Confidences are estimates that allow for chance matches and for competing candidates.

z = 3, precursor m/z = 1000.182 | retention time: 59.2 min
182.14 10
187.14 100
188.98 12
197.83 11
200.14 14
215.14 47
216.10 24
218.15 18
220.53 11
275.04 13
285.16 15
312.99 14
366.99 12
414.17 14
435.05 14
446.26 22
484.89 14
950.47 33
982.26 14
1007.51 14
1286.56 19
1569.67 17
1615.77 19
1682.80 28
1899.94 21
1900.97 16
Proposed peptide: TLLDNTSQIIGNILENDDRAQLDDIAK
Reliability: uncertain
Could also be: nothing close
Measured neutral mass: 2997.524 Da
What each peak is:
187.14  a2+
215.14  b2+
950.47  y17++
216.10  int. NT
446.26  y4+
1899.94  y17+
1615.77  y14+
218.15  y2+
285.16  int. IGN
200.14  y2-H2O+

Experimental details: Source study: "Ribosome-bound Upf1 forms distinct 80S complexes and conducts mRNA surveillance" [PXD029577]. Material from Saccharomyces cerevisiae was analysed. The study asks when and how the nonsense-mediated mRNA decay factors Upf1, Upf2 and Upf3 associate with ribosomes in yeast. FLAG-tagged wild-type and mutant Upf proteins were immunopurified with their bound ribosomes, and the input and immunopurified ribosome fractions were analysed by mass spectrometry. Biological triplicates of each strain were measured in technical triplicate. RNase I-digested lysates; anti-FLAG immunopurification of ribosomes; sucrose cushion pelleting; short SDS-PAGE, in-gel trypsin digestion; nanoLC C18 reversed-phase, 60 min gradient; data-dependent HCD MS/MS on Orbitrap Fusion Lumos or Q Exactive. Sample details: method: Orbitrap Fusion Lumos, C-terminal FLAG tag dataset. Proteins were proteolysed with trypsin.